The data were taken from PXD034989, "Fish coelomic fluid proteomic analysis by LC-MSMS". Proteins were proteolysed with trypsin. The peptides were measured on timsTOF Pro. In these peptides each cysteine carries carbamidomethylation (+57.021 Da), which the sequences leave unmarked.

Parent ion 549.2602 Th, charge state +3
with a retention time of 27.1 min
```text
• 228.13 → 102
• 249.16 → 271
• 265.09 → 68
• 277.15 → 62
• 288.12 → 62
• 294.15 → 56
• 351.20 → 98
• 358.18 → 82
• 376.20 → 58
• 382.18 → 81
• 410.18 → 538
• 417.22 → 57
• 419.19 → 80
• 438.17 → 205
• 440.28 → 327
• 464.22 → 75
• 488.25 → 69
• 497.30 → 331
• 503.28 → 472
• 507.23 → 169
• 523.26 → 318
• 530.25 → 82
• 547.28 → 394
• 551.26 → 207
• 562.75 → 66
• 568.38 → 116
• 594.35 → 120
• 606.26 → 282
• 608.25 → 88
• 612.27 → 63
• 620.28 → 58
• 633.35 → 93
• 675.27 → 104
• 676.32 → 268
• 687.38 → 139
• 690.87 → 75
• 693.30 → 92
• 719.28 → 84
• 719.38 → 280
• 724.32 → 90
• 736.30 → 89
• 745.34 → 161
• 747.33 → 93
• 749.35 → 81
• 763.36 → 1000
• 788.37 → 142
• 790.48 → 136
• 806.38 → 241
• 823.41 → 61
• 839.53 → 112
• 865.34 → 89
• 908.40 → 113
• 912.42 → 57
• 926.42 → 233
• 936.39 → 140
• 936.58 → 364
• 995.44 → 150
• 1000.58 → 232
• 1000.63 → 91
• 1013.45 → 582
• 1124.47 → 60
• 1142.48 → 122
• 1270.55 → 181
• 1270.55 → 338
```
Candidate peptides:
1. YLVGAESYSEKEDR | confident
Modifications: none; Monoisotopic mass: 1644.7631 Da; Precursor mass error: -2.6 ppm; Bonds covered: 9 of 13; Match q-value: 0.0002; Order taken from the database: Y1-L2, G4-A5, E12-R14
Ion assignments:
ion	m/z
int(VGA)	228.13
a(2)	249.16
b(2)	277.15
int(AES)	288.12
y(6)++	382.18
y(3)	419.19
y(8)++	507.23
y(4)-NH3	530.25
y(4)	547.28
y(9)-H2O++	562.75
y(5)	676.32
y(6)-H2O	745.34
y(6)	763.36
y(7)-H2O	908.40
y(7)	926.42
y(8)-H2O	995.44
y(8)	1013.45
y(9)-H2O	1124.47
y(9)	1142.48
y(11)	1270.55